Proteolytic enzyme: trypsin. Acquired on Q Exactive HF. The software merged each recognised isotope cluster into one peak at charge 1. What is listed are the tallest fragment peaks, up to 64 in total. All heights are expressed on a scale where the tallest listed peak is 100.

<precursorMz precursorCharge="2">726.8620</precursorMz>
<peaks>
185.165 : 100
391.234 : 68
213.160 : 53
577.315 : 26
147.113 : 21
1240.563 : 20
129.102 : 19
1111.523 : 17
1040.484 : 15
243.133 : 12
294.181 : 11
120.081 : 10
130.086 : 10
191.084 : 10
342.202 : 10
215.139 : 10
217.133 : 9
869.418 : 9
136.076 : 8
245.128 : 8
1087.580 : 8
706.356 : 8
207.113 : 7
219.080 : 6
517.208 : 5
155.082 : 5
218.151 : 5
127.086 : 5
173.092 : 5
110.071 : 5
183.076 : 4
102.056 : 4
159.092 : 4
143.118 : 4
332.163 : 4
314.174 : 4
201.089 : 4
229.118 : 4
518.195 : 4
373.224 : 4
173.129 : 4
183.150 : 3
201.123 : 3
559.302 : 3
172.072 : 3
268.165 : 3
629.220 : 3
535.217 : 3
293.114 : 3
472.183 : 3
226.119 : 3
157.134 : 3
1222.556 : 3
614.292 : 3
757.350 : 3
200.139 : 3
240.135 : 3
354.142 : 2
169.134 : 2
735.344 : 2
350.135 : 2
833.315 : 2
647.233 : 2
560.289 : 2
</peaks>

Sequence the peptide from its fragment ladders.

The precursor at m/z 726.8620 with charge 2+ has a neutral mass of 1451.709 Da.

y series (read from the C-terminus; start 19.018, water plus a proton):
y1 147.113: +128.095 = K
y2 294.181: +147.068 = F
y3 391.234: +97.053 = P
y4 577.315: +186.081 = W
y5 706.356: +129.041 = E
y6 869.418: +163.062 = Y
y8 1040.484: +171.066 = maybe G + N; order not shown
y9 1111.523: +71.039 = A
y10 1240.563: +129.040 = E
From the final y ion to the full peptide (MH+): 212.15 = maybe L/I + V; order not shown

b ladder from the N-terminus, baseline proton = 1.007:
b2 213.160: +212.153 = maybe L/I + V; order not shown
b3 342.202: +129.042 = E

From these steps alone: <212.153>EA<171.066>YEWPFK.

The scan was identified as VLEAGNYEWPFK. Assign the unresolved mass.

212.153: VL, 212.152 by calculation
171.066: GN, 171.064 by calculation
Peptide mass: 1451.709 Da (calculated).

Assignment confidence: 99%
Labelled peaks: 147.11 y1, 294.18 y2, 391.23 y3, 577.32 y4, 706.36 y5, 869.42 y6, 1040.48 y8, 1111.52 y9, 1240.56 y10, 213.16 b2, 342.20 b3, 129.10 y1-18, 130.09 y1-17, 373.22 y3-18, 559.30 y4-18, 560.29 y4-17, 1222.56 y10-18, 185.17 a2, 172.07 internal GN, 173.09 internal EA-28, 183.08 internal EA-18, 201.09 internal EA, 215.14 internal LE-28, 217.13 internal PF-28, 243.13 internal LE, 245.13 internal PF, 293.11 internal YE, 102.06 imm. E, 120.08 imm. F, 136.08 imm. Y, 159.09 imm. W